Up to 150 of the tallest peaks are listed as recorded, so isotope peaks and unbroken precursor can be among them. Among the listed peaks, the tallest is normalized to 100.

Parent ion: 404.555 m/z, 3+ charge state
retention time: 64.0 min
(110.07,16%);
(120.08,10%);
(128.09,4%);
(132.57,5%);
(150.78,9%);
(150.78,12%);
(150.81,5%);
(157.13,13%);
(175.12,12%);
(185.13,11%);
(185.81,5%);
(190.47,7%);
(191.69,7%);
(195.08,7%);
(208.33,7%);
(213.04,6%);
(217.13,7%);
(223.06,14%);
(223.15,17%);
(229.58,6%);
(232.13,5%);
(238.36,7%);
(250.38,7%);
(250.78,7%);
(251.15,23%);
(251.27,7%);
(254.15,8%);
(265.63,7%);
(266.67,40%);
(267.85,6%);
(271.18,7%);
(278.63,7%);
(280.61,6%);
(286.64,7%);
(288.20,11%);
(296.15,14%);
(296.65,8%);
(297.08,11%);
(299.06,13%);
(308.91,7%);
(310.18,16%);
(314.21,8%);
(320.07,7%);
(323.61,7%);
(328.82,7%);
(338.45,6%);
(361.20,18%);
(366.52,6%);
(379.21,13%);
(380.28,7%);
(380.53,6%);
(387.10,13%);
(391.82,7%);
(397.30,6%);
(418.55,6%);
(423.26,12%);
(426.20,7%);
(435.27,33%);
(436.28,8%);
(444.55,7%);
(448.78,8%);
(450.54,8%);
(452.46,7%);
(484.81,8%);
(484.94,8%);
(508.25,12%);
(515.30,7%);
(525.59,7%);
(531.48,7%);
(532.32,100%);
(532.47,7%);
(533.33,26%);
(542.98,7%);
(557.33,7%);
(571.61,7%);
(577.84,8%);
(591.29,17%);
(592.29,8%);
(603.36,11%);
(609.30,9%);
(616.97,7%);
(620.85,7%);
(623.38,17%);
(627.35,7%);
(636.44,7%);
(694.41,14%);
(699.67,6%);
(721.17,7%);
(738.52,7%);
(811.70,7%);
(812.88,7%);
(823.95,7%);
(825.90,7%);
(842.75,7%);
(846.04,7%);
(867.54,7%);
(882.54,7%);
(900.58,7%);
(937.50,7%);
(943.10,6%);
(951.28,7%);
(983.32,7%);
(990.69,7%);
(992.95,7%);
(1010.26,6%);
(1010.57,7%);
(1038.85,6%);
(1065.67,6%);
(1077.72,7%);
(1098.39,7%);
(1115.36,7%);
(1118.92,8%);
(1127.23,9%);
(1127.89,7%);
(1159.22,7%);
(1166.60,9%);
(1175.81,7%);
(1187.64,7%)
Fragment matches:
  175.12 y1
  288.20 y2
  435.27 y3
  532.32 y4
  266.67 y4(2+)
  603.36 y5
  251.15 b2
  379.21 b3
  508.25 b4
  609.30 b5
  271.18 y2-NH3
  515.30 y4-NH3
  361.20 b3-H2O
  591.29 b5-H2O
  296.15 b5-H2O(2+)
  223.15 a2
  110.07 imm H
  120.08 imm F
  296.65 b5-H2O(2+) iso1
  436.28 y3 iso1
  533.33 y4 iso1
  592.29 b5-H2O iso1
Sequences that fit:
1. HLQETAPFLR	high
Molecular formula: C55H86N16O15; Share of listed intensity explained: 37%; Bonds covered: 8 of 9; Species: Chlamydomonas reinhardtii; Measured neutral mass: 1210.643 Da

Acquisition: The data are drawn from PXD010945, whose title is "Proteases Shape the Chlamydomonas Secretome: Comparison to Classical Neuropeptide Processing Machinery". Sample organism: Chlamydomonas reinhardtii. The sample: material: soluble secretome of mating gametes; extract: SDS-PAGE gel slice, tryptic digest. Digest: trypsin. Tandem mass spectra were obtained on Orbitrap Fusion.